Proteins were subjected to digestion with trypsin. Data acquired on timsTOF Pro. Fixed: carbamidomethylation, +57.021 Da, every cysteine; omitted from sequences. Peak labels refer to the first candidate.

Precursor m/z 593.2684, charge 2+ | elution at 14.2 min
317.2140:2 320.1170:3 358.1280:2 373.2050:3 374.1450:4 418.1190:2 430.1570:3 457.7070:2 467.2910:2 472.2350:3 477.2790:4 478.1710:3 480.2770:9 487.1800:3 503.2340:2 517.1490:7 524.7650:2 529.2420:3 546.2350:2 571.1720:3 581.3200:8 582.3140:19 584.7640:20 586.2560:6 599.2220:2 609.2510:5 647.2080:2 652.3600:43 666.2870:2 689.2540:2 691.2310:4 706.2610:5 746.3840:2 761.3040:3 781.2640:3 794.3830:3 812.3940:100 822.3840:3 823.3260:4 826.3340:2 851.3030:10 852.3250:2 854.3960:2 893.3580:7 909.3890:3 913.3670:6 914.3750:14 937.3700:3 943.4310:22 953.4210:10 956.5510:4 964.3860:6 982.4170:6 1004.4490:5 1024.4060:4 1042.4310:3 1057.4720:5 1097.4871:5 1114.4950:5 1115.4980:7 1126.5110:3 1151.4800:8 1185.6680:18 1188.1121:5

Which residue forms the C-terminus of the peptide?
Lysine, written K.

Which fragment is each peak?
| m/z | ion |
|---|---|
| 317.2140 | y3 +IGK |
| 480.2770 | y4 +Y |
| 581.3200 | y5 +T |
| 652.3600 | y6 +A |
| 812.3940 | y7 +C |
| 943.4310 | y8 +M |
| 1057.4720 | y9 +N |
| 529.2420 | y9^2 |
| 1114.4950 | y10 +G |
| 374.1450 | b4 |
| 706.2610 | b7 +CAT |
| 982.4170 | b9 +YI |
| 794.3830 | y7-H2O |
| 1097.4871 | y10-NH3 |
| 517.1490 | b5-NH3 |
| 851.3030 | b8-H2O |
| 964.3860 | b9-H2O |
| 584.7640 | precursor-NH3^2 |
| 1115.4980 | y10 13C |

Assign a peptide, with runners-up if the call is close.
AGNMCATYIGK - 99%

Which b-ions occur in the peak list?
b4, b7 and b9.

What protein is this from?
Fumarate reductase (PDIGIT_LOCUS13751, A0A9W4UTA1), residues 517 to 527.